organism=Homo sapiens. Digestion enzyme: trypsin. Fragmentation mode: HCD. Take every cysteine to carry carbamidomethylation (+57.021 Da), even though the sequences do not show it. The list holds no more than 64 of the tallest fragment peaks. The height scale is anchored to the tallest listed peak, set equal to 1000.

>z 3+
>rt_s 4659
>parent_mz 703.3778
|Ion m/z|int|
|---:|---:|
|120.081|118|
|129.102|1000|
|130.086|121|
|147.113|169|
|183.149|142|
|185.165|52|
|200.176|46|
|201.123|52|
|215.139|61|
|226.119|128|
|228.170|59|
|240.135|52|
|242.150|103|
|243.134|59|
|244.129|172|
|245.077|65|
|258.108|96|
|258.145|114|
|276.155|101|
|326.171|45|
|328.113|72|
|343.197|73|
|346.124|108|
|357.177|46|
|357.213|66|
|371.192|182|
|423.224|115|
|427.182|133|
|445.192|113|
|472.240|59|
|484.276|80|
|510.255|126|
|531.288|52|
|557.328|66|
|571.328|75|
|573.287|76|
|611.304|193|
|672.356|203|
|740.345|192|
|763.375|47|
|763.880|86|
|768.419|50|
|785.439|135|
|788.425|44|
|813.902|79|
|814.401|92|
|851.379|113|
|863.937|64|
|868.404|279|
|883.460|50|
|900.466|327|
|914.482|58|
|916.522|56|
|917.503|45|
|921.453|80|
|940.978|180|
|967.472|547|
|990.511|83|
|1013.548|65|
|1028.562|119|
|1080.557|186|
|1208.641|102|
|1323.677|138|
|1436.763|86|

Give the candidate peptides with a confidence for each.
KVDETVLDKIVQETSFEK
Match confidence: 0.99

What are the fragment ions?
120.081,imm(F)
129.102,y1-18
130.086,y1-17
147.113,y1
200.176,a2
201.123,int. TV
228.170,b2
244.129,int. DK
245.077,int. DE
258.108,int. QE
258.145,y2-18
276.155,y2
326.171,b3-17
328.113,int. DET-18
343.197,b3
346.124,int. DET
357.177,int. VQE
357.213,int. LDK
423.224,y3
445.192,int. VDET
472.240,b4
510.255,y4
571.328,b10^2
573.287,b5
611.304,y5
672.356,b6
740.345,y6
768.419,y13^2
785.439,b7
851.379,y7-17
868.404,y7
883.460,y15^2
900.466,b8
940.978,y16^2
967.472,y8
990.511,y17^2
1028.562,b9
1080.557,y9
1208.641,y10
1323.677,y11
1436.763,y12

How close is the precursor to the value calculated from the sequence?
theoretical_mz=703.3756; error=+3.2 ppm.

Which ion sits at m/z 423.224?
The identity of the m/z 423.224 peak is y3: the last 3 residues (FEK), charge 1+.

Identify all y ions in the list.
y1, y2, y3, y4, y5, y6, y7, y8, y9, y10, y11, y12, y13, y15, y16 and y17.